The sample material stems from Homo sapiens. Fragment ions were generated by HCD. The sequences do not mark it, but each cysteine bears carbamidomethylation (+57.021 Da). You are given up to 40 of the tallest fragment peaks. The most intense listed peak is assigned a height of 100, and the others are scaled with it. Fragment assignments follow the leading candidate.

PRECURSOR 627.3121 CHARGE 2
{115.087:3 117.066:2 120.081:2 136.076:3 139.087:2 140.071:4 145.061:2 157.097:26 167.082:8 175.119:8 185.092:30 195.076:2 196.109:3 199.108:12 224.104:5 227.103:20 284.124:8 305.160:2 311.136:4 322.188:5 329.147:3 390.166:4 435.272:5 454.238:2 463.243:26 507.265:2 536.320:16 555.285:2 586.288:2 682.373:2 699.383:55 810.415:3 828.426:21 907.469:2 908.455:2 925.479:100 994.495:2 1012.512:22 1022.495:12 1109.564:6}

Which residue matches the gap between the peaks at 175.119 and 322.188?
The gap is 147.069, which matches phenylalanine (F), residue mass 147.068.

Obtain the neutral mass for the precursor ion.
1252.610 Da, the result of (m/z minus 1.00728) times 2.

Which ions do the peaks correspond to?
y1 = 175.119 | y2 = 322.188 | y3 = 435.272 | y4 = 536.320 | y5 = 699.383 | y6 = 828.426 | y7 = 925.479 | y7^2 = 463.243 | y8 = 1012.512 | y9 = 1109.564 | y9^2 = 555.285 | b2 = 145.061 | b4 = 329.147 | y2-NH3 = 305.160 | y6-H2O = 810.415 | y7-H2O = 907.469 | y7-NH3 = 908.455 | y7-H2O^2 = 454.238 | y8-H2O = 994.495 | b3-H2O = 224.104 | b4-H2O = 311.136 | a2 = 117.066 | internal SP-CO = 157.097 | internal SP-H2O = 167.082 | internal SP = 185.092 | internal PE-CO = 199.108 | internal PE = 227.103 | internal PEY = 390.166 | imm. F = 120.081 | imm. Y = 136.076

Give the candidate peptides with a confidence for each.
GSPSPEYTLFR
Match probability: 99%

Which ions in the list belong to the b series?
b2 and b4.

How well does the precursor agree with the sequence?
+0.7 ppm, based on a calculated m/z of 627.3117.

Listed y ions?
y1, y2, y3, y4, y5, y6, y7, y8 and y9.

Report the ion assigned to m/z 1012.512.
m/z 1012.512 corresponds to y8, i.e. the last 8 residues (SPEYTLFR), charge 1+.